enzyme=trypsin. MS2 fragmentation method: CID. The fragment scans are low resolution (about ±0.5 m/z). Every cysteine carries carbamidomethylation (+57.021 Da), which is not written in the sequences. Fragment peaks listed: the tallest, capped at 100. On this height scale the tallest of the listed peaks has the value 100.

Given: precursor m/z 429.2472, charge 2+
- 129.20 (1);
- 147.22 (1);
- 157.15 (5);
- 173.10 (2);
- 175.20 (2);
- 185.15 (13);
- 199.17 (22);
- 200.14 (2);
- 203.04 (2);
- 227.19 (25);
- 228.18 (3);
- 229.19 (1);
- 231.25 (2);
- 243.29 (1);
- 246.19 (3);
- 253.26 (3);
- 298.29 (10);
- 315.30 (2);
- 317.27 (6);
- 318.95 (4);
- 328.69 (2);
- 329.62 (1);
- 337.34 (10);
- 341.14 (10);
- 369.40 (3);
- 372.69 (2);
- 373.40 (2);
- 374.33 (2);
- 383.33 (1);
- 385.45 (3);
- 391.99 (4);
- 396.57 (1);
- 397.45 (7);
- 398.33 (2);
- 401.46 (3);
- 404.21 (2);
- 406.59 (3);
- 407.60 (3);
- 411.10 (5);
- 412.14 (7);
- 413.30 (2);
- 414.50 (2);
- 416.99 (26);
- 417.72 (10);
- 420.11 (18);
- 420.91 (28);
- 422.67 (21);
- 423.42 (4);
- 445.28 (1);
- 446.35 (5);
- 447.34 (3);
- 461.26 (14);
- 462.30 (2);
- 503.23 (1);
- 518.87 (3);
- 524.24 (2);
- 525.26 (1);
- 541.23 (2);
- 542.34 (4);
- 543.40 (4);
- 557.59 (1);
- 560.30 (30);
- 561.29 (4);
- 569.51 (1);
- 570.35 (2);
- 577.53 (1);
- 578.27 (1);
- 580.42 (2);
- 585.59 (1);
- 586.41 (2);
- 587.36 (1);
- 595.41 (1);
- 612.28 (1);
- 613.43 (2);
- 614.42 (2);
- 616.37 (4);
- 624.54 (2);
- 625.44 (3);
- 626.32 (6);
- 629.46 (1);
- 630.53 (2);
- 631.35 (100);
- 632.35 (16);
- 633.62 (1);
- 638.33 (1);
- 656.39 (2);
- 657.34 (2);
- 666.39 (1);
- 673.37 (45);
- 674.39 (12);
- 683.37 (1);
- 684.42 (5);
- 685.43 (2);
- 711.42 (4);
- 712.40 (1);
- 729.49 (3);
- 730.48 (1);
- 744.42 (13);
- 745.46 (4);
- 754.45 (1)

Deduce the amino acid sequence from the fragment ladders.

The precursor appears at m/z 429.2472 with charge 2+; its neutral mass is 856.480 Da.

y ladder from the C-terminus, baseline water + proton = 19.018:
y2 246.19: +227.17 = maybe A + R, or K/Q + V, or L/I + N; order not shown
y3 317.27: +71.08 = A
y4 446.35: +129.08 = E
y5 560.30: +113.95 = N
y6 673.37: +113.07 = L/I
y7 744.42: +71.05 = A
From the final y ion to the whole peptide (MH+): 113.07 = L/I

With a proton (1.007) as the starting point, the b ladder from the N-terminus reads:
b2 185.15: +184.14 = maybe A + L/I, or P + S; order not shown
b3 298.29: +113.14 = L/I
b5 541.23: +242.94 = maybe D + K/Q, or E + N, or G + W, or R + S; order not shown
From the end of the b ladder to the whole peptide (MH+, less water): 298.25 = a gap (residues unknown)

Result: LALNEA<227.17>, incomplete where a mass is shown. I and L are not distinguished.

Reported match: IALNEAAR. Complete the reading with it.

227.17 Da is AR, whose residues add up to 227.138.
Total: 856.477 Da calculated, 856.480 Da from the precursor.

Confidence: 99%
Interpreted peaks:
- 673.37: y6
- 560.30: y5
- 420.11: parent-H2O++
- 185.15: b2
- 744.42: y7
- 674.39: y6 iso1
- 298.29: b3
- 337.34: y6++
- 317.27: y3
- 446.35: y4
- 542.34: y5-H2O
- 561.29: y5 iso1
- 745.46: y7 iso1
- 246.19: y2
- 524.24: b5-NH3
- 541.23: b5